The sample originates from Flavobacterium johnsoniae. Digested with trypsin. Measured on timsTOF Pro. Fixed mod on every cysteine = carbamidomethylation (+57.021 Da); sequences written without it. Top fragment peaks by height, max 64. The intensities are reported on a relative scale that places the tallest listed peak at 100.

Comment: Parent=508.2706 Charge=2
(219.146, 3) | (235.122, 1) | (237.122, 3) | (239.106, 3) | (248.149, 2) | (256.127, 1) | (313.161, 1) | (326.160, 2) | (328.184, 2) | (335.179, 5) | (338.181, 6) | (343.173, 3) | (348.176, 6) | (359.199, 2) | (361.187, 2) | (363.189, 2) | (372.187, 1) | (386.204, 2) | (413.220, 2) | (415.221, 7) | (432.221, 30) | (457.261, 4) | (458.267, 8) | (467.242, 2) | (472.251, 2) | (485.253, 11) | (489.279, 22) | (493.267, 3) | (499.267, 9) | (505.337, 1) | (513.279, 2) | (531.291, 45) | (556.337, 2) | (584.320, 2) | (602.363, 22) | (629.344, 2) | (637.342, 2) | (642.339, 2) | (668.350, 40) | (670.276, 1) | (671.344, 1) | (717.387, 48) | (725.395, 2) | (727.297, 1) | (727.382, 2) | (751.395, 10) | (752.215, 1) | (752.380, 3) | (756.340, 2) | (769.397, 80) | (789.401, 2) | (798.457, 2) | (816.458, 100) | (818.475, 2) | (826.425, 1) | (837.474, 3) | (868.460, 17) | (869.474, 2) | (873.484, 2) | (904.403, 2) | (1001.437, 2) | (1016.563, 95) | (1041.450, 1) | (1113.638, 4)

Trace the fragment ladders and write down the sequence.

Precursor m/z = 508.2706, charge = 2+, neutral mass = 1014.527 Da.

From the C-terminus, the y series, with water plus one proton (19.018) as its origin:
y? 361.187: +342.169 = possibly R + W (order not shown)
y? 432.221: +71.034 = A
y? 531.291: +99.070 = V
y? 668.350: +137.059 = H
y? 769.397: +101.047 = T
y? 868.460: +99.063 = V
The whole peptide (MH+) lies 147.07 above the last y ion, matching F

b series | from N-terminus | start H+ (1.007):
b? 485.253: +484.246 = a gap, not read here
b? 584.320: +99.067 = V

These steps get as far as FVTHVA<342.169>, leaving the gaps open.

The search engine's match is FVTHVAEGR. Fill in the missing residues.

- EGR: calculated 342.165, observed 342.169
Whole peptide: calculated 1014.525 Da, measured 1014.527.

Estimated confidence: high, 99%
Ions assigned:
- 328.184: b6^2+
- 338.181: int. VTH
- 343.173: y3-18
- 361.187: y3
- 432.221: y4
- 457.261: a4
- 467.242: b4-18
- 485.253: b4
- 499.267: precursor-18^2+
- 513.279: y5-18
- 531.291: y5
- 584.320: b5
- 637.342: b6-18
- 668.350: y6
- 751.395: y7-18
- 752.380: y7-17
- 769.397: y7
- 868.460: y8